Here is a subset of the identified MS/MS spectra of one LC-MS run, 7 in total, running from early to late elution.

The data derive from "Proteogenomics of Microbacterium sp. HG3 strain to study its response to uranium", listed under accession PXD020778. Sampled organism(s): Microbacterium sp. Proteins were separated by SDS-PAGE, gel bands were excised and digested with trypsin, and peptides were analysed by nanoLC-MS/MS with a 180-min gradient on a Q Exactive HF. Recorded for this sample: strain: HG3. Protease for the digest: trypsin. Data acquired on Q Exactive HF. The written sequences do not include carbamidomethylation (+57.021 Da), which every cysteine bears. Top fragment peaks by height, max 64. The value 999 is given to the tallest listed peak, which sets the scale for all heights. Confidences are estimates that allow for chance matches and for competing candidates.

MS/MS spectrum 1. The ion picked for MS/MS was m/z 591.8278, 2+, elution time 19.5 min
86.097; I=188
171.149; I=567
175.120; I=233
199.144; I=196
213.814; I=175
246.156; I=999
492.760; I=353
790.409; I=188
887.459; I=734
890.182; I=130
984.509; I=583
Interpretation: VVPPSQSEAIR (high)
Mods: none
Chemical formula: C51H87N15O17
Cleavages seen: 4 of 10
Order taken from the database: S5-I10
Assigned peaks: 86.10 = imm(L/I), 171.15 = a2+, 175.12 = y1+, 199.14 = b2+, 492.76 = y9++, 790.41 = y7+, 887.46 = y8+, 984.51 = y9+

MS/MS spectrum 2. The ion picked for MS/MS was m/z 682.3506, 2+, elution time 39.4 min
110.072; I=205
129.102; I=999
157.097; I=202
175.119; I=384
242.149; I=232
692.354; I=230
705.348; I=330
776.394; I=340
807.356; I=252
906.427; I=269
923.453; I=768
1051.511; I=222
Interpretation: LGAAQFAASGTVDR (high)
Mods: none
Chemical formula: C58H94N18O20
Cleavages seen: 5 of 13
Order taken from the database: L1-A3, F6-A7, A8-D13
Assigned peaks: 175.12 = y1+, 242.15 = b3+, 705.35 = y7+, 906.43 = y9-NH3+, 923.45 = y9+, 1051.51 = y10+

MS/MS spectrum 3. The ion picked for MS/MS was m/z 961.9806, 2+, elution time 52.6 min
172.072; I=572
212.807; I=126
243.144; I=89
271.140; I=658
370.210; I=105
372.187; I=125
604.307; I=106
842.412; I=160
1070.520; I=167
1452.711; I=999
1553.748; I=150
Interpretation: GNVVTPADVLDTHGSDAVR (high)
Mods: none
Chemical formula: C80H131N25O30
Cleavages seen: 7 of 18
Order taken from the database: G1-N2, P6-V9, L10-D11, T12-H13, G14-R19
Assigned peaks: 172.07 = b2+, 243.14 = a3+, 271.14 = b3+, 370.21 = b4+, 604.31 = y6+, 842.41 = y8+, 1070.52 = y10+, 1452.71 = y14+, 1553.75 = y15+

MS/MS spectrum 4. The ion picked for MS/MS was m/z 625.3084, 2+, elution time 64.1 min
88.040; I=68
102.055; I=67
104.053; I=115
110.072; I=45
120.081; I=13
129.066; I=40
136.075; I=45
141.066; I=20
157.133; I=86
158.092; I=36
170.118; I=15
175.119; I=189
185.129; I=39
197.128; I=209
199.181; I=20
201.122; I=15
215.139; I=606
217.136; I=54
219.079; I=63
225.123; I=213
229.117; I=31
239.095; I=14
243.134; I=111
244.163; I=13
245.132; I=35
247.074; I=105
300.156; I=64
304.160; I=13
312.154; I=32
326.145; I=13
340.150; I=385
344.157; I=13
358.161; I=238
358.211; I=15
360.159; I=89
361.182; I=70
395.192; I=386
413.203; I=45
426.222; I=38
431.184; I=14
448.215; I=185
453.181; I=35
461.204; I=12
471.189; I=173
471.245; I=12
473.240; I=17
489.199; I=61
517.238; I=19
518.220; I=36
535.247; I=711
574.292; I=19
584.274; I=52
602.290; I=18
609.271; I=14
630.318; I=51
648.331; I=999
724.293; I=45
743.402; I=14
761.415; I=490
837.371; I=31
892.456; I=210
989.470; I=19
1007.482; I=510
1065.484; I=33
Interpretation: ELDMLLSSGER (very high)
Mods: none
Chemical formula: C51H88N14O20S
Cleavages seen: 9 of 10
Order taken from the database: E1-L2
Assigned peaks: 88.04 = imm(D), 102.06 = a1+, 104.05 = imm(M), 158.09 = y1-NH3+, 175.12 = y1+, 201.12 = LS internal, 215.14 = a2+, 217.14 = ML-CO internal, 219.08 = DM-CO internal, 225.12 = b2-H2O+, 229.12 = LD internal, 243.13 = b2+, 245.13 = ML internal, 247.07 = DM internal, 304.16 = y2+, 340.15 = b3-H2O+, 344.16 = y3-NH3+, 358.16 = b3+, 360.16 = LDM internal, 361.18 = y3+, 431.18 = y4-NH3+, 448.22 = y4+, 461.20 = a4+, 471.19 = b4-H2O+, 473.24 = LDML internal, 489.20 = b4+, 517.24 = y5-H2O+, 518.22 = y5-NH3+, 535.25 = y5+, 574.29 = a5+, 584.27 = b5-H2O+, 602.29 = b5+, 630.32 = y6-H2O+, 648.33 = y6+, 743.40 = y7-H2O+, 761.42 = y7+, 892.46 = y8+, 989.47 = y9-H2O+, 1007.48 = y9+

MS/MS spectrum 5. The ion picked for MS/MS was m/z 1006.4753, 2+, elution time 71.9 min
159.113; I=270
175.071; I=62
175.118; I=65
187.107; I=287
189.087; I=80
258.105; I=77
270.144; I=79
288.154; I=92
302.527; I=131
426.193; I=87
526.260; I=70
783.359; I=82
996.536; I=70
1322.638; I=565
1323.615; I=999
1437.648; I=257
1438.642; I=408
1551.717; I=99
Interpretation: SVTSSIDPDDLVQESYTR (high)
Mods: none
Chemical formula: C84H134N22O35
Cleavages seen: 6 of 17
Order taken from the database: S1-V2, S4-I6, D7-V12, Q13-E14, S15-T17
Assigned peaks: 159.11 = a2+, 175.07 = SS internal, 175.12 = y1+, 187.11 = b2+, 189.09 = TS internal, 258.11 = QE internal, 270.14 = b3-H2O+, 288.15 = b3+, 526.26 = y4+, 783.36 = y6+, 1437.65 = y12+, 1438.64 = y12+ 13C

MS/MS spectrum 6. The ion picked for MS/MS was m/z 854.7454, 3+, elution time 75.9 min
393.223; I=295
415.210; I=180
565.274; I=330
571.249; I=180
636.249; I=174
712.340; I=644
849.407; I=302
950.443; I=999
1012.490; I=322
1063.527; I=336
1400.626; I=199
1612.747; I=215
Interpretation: SAFHQVDGAVSDGEVITHFGDAFR (high)
Mods: none
Chemical formula: C113H164N32O37
Cleavages seen: 8 of 23
Order taken from the database: S1-V10, S11-E14, G20-D21, A22-R24
Assigned peaks: 393.22 = y3+, 565.27 = y5+, 712.34 = y6+, 849.41 = y7+, 950.44 = y8+, 1012.49 = b10+, 1063.53 = y9+, 1400.63 = b14+, 1612.75 = b16+

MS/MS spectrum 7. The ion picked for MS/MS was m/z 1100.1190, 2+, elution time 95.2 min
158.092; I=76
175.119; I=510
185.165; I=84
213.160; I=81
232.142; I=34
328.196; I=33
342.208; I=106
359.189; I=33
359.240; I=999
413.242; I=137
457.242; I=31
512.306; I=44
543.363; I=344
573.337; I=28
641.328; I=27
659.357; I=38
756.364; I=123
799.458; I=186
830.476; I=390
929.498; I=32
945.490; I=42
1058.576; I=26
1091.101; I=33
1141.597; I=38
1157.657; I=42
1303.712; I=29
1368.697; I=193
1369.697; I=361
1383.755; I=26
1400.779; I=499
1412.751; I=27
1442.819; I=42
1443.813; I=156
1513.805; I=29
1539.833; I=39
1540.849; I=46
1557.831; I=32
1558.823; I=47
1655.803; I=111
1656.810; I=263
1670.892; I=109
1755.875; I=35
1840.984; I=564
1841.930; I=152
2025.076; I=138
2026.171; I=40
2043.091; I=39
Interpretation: LVEAVMRPSTTLNTIVDALR (high)
Mods: none
Chemical formula: C95H167N27O30S
Cleavages seen: 11 of 19
Order taken from the database: L1-V2, M6-R7, S9-N13, V16-D17, A18-L19
Assigned peaks: 158.09 = y1-NH3+, 175.12 = y1+, 185.17 = a2+, 213.16 = b2+, 342.21 = b3+, 359.24 = y3+, 413.24 = b4+, 457.24 = y4-NH3+, 512.31 = b5+, 573.34 = y5+, 799.46 = b7+, 929.50 = y17++, 1091.10 = precursor-H2O++, 1303.71 = y12+, 1383.76 = y13-NH3+, 1400.78 = y13+, 1412.75 = b13+, 1513.81 = b14+, 1539.83 = y14-NH3+, 1540.85 = y14-NH3+ 13C, 1670.89 = y15-NH3+, 1840.98 = b17+, 2025.08 = b19+
Likely also present: AAEVTREWVVIDATDVVLGR, charge 2, m/z 1100.09; its peaks: 232.14 = y2+, 543.36 = y5+, 830.48 = y8+, 1141.60 = b10+, 1157.66 = y11+